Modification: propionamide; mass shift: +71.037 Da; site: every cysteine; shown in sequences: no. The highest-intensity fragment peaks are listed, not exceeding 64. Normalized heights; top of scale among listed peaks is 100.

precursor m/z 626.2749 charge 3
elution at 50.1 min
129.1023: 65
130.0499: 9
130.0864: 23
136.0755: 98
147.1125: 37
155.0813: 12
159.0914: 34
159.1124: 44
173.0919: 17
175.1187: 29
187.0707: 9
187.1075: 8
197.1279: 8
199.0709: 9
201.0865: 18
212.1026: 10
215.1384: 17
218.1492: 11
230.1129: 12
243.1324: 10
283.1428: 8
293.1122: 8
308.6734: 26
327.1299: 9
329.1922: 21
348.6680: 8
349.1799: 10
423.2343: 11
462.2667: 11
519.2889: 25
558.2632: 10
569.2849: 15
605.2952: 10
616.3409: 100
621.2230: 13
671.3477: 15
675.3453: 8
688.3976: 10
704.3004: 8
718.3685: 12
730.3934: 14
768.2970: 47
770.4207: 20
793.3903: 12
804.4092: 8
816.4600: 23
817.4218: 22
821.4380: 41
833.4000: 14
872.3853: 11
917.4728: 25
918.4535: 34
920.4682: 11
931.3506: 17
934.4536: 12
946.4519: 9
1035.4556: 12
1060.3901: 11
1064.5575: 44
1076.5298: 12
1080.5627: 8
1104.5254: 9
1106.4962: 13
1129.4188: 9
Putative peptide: DRM[Oxidation]DSFYESNPGLSSR
P(correct): 0.99
Next best: none in contention
Chemical formula: C77H117N23O30S | Theoretical neutral mass: 1875.8057 Da | Precursor mass error: -1.5 ppm | Intensity explained: 38%
Annotated peaks: 136.0755: immonium Y, 175.1187: y1, 201.0865: b3-H2O 2+, 308.6734: y6 2+, 349.1799: y3, 462.2667: y4, 519.2889: y5, 616.3409: y6, 621.2230: b5, 704.3004: b6-CH4SO, 730.3934: y7, 768.2970: b6, 817.4218: y8, 872.3853: y15-H2O 2+, 931.3506: b7, 946.4519: y9, 1060.3901: b8, 1129.4188: b9-H2O

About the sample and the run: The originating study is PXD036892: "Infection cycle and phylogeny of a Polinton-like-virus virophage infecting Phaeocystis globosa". Viral lysates: SDS lysis, SDS-PAGE and in-gel trypsin digestion, 60 min gradient. Cells: SDS lysis, bead beating and sonication, S-Trap in-solution trypsin digestion, 120 min gradient. Nano-LC-MS/MS on Q Exactive Plus or HF, positive mode, data-dependent HCD. Conditions of this sample: method: Q Exactive HF. Proteins were cut into peptides with trypsin. Peptides were fragmented with HCD.